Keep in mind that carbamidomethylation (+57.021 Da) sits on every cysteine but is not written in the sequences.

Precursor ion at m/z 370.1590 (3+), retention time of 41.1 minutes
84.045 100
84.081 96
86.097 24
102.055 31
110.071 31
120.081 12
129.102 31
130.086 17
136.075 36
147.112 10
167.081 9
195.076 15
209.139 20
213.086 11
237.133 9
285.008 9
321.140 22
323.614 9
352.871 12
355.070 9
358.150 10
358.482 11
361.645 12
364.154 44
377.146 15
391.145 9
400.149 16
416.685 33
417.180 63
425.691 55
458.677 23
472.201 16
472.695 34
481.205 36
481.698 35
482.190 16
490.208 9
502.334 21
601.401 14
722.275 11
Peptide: unassigned
Precursor neutral mass: 1107.455 Da

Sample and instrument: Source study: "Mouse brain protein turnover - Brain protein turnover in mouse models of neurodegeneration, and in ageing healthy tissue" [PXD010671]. Organism: Mus musculus. The sample: medium: heavy lysine (13C6-lysine) diet. The digestion used trypsin. Recorded with HCD fragmentation (instrument: Q Exactive).